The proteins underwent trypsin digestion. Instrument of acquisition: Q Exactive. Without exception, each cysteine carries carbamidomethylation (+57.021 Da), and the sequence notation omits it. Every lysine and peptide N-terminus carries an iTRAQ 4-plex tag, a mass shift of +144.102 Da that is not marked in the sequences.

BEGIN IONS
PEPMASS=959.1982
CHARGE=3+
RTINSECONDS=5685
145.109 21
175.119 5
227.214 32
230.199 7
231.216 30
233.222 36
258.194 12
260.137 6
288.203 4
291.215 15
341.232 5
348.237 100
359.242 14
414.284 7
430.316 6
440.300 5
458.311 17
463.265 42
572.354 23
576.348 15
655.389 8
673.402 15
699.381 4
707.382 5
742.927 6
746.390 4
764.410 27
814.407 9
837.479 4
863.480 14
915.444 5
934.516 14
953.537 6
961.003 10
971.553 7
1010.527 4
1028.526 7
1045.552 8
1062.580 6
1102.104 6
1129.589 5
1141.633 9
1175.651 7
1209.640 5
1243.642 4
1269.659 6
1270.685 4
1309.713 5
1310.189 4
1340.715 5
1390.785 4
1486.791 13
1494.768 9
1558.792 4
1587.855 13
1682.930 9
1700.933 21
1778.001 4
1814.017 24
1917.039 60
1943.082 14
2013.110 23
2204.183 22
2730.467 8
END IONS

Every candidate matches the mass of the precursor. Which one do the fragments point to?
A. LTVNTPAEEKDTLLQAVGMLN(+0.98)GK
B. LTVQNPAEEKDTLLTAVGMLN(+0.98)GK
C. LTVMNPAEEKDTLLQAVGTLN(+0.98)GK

Answer: A
Matched b and y ion counts: 24 for A, 15 for B and 10 for C.

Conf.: 99%
Peaks accounted for:
145.109 → intact tag
230.199 → a1
258.194 → b1
291.215 → y1
341.232 → b2-18
348.237 → y2
359.242 → b2
430.316 → a3
440.300 → b3-18
458.311 → b3
463.265 → y3
572.354 → b4
576.348 → y4
655.389 → b5-18
673.402 → b5
699.381 → int(PAEEK)
707.382 → y5
764.410 → y6
814.407 → int(PAEEKD)
863.480 → y7
934.516 → y8
953.537 → y15(2+)
1045.552 → y9-17
1062.580 → y9
1102.104 → y18(2+)
1175.651 → y10
1209.640 → y20(2+)
1309.713 → y22(2+)
1486.791 → b11
1587.855 → b12
1682.930 → b13-18
1700.933 → b13
1814.017 → b14
2013.110 → b16